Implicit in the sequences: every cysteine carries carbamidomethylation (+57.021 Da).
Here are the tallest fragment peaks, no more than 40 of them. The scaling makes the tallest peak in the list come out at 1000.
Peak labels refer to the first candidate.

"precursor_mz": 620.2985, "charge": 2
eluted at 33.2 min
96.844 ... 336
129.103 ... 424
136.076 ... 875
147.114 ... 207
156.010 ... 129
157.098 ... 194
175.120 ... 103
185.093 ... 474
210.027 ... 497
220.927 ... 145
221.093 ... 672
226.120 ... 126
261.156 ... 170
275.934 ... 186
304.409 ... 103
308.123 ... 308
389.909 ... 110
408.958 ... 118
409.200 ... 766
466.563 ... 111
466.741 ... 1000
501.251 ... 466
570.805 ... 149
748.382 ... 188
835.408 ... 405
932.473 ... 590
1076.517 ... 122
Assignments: {"y1-H2O": 129.103, "imm(Y)": 136.076, "y1": 147.114, "int SP-CO": 157.098, "int SP": 185.093, "b2": 221.093, "y2": 261.156, "b3": 308.123, "y8-H2O(2+)": 409.200, "y9(2+)": 466.741, "y10-H2O(2+)": 501.251, "y7": 748.382, "y8": 835.408, "y9": 932.473, "y11": 1076.517}
Candidate sequences:
* YGSPSTESAVNK	99%
PTMs: none | Intensity explained: 76%

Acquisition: The digestion used trypsin. Analysis was carried out on Q Exactive.